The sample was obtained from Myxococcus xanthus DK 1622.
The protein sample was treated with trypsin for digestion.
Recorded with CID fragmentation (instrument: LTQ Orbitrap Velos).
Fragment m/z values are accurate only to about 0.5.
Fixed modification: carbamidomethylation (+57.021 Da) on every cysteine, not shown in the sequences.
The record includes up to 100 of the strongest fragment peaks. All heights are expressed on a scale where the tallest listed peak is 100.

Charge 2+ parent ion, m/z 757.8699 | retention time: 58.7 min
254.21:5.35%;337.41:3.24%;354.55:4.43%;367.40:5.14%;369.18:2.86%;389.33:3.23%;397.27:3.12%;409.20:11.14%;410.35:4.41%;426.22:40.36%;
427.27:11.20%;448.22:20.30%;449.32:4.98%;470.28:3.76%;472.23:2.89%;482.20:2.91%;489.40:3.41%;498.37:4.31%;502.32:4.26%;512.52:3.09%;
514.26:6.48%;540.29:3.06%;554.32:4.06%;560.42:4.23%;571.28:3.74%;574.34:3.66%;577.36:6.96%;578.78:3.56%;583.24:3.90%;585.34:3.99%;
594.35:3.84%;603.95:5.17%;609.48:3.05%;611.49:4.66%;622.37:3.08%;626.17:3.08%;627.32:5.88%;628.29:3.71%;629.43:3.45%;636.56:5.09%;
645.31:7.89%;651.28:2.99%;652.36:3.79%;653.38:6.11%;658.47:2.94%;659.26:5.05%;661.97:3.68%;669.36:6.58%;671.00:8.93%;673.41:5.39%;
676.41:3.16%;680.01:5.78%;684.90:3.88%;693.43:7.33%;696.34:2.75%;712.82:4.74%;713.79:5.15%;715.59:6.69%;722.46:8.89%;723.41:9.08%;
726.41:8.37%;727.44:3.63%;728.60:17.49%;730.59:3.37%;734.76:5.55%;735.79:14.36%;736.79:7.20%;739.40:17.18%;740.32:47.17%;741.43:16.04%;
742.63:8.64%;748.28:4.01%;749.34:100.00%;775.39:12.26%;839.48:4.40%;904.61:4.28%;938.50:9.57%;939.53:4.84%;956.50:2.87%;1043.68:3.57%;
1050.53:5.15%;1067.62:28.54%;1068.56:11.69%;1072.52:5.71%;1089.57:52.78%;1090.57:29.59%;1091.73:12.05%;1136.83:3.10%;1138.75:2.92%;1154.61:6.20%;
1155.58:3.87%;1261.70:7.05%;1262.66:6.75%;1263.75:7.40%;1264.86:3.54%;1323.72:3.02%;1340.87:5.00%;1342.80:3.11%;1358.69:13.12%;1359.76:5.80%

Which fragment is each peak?
254.21 is b2, 409.20 is b4-17, 426.22 is b4, 427.27 is b4+i, 448.22 is y3, 449.32 is y3+i, 577.36 is y4, 671.00 is b12(2+) or y12-18(2+), 676.41 is y5, 722.46 is b7-18, 723.41 is b7-17, 740.32 is b7, 741.43 is b7+i, 749.34 is p-18(2+), 775.39 is y6, 839.48 is b8, 938.50 is b9, 939.53 is b9+i, 1050.53 is b10-17, 1067.62 is b10, 1068.56 is b10+i, 1072.52 is y9-17, 1089.57 is y9, 1090.57 is y9+i, 1154.61 is b11, 1155.58 is b11+i, 1261.70 is y11, 1262.66 is y11+i, 1358.69 is y12, 1359.76 is y12+i

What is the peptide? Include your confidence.
RPGDANEVVESWR
Confidence: 99%

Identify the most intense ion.
m/z 749.34 is p-18(2+): the whole peptide after loss of water.

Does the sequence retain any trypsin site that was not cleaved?
None were missed.